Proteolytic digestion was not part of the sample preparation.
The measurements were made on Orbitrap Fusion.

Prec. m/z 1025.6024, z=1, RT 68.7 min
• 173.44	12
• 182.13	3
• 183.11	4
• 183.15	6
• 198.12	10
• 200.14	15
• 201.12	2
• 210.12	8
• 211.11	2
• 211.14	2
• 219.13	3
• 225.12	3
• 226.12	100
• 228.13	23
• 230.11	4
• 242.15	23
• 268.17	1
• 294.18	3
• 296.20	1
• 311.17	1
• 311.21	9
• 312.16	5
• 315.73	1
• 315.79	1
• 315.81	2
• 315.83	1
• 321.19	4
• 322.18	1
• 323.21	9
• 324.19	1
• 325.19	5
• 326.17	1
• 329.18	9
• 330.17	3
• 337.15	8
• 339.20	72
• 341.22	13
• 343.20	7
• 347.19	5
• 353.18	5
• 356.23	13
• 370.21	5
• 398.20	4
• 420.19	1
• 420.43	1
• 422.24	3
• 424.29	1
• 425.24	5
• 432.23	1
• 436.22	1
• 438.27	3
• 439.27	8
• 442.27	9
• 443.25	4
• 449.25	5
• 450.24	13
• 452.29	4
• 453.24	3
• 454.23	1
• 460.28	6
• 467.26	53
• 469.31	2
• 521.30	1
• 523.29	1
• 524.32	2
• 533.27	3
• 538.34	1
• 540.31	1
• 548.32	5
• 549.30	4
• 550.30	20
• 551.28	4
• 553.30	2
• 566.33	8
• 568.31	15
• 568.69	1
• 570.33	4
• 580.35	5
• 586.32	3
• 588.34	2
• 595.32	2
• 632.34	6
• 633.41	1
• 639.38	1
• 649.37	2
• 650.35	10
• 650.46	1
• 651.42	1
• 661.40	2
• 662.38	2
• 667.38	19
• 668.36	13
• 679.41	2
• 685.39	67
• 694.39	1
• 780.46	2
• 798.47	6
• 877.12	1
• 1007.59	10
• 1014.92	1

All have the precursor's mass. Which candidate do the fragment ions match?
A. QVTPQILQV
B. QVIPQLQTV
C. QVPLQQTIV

Candidate B. b and y ions matched in the spectrum: 5 for A, 11 for B and 8 for C.

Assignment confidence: secure, 98%
Peak assignments: a2 200.14, y2-H2O 201.12, y2 219.13, b2 228.13, int(LQT-H2O) 325.19, y3-H2O 329.18, int(IPQ) 339.20, b3 341.22, int(LQT) 343.20, y3 347.19, int(QLQ) 370.21, b4 438.27, y4-H2O 442.27, y4-NH3 443.25, int(IPQL) 452.29, y4 460.28, int(PQLQ) 467.26, a5 538.34, b5-H2O 548.32, b5-NH3 549.30, b5 566.33, int(PQLQT) 568.31, y5-H2O 570.33, y5 588.34, b6-H2O 661.40, b6-NH3 662.38, y6-H2O 667.38, y6-NH3 668.36, b6 679.41, y6 685.39, y7-H2O 780.46, y7 798.47, parent-H2O 1007.59